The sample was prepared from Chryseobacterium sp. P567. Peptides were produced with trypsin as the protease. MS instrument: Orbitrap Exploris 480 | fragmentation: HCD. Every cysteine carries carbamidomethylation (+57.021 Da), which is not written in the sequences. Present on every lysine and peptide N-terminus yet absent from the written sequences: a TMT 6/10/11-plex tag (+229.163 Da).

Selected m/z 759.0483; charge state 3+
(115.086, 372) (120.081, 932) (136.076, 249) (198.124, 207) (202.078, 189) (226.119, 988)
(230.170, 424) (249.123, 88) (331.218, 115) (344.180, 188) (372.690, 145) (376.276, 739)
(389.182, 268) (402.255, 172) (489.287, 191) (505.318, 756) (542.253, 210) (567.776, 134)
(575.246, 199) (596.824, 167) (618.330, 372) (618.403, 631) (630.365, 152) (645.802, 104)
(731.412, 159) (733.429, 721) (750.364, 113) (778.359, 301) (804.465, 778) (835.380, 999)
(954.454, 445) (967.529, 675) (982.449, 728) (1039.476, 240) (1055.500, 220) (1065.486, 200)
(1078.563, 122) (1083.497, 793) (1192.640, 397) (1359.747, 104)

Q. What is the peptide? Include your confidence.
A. TASECGFTPQYADLEK
Conf.: 99%

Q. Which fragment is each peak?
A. immonium F = 120.081; immonium Y = 136.076; internal PQ-28 = 198.124; internal PQ = 226.119; cleaved tag = 230.170; internal FT = 249.123; b1 = 331.218; y1 = 376.276; internal PQY = 389.182; b2 = 402.255; b3 = 489.287; y2 = 505.318; internal PQYAD = 575.246; y8^2 = 596.824; b4 = 618.330; y3 = 618.403; y4 = 733.429; a5 = 750.364; b5 = 778.359; y5 = 804.465; b6 = 835.380; a7 = 954.454; y6 = 967.529; b7 = 982.449; a8 = 1055.500; b8-18 = 1065.486; y7-17 = 1078.563; b8 = 1083.497; y8 = 1192.640

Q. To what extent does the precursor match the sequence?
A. From the calculated m/z, 759.0487, an error of -0.6 ppm follows.

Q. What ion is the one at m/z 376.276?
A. The signal at m/z 376.276 is annotated y1: the last residue (K), charge 1+.

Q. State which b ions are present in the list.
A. b1, b2, b3, b4, b5, b6, b7 and b8.

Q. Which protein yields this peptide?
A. Glutathione peroxidase (EG352_04020, A0A2P1DVY3, Chryseobacterium indologenes), residues 66 to 81; number of other genes with the same peptide: 4.